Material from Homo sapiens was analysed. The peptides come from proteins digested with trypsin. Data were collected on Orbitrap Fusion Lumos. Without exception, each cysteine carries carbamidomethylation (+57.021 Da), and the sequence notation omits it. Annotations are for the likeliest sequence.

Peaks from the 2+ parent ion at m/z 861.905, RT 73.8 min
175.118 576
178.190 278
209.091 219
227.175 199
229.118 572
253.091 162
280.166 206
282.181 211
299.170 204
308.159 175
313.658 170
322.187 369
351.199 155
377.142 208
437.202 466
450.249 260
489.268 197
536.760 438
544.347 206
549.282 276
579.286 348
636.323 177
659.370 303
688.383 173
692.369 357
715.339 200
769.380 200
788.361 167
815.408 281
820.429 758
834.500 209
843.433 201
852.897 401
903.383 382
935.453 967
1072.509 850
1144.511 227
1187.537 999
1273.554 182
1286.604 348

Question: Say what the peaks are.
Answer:
175.12 y1
209.09 b2
229.12 VE internal
253.09 DH internal
280.17 a3
308.16 b3
322.19 y2
437.20 b4
450.25 y3
536.76 y8 2+
579.29 y4
692.37 y5
788.36 b7
820.43 y6
852.90 precursor-H2O 2+
903.38 b8
935.45 y7
1072.51 y8
1144.51 b10
1187.54 y9
1273.55 b11
1286.60 y10

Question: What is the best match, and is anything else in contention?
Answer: [Gln->pyro-Glu]-QPVEVDHDQLEQFR (very strong, 99%)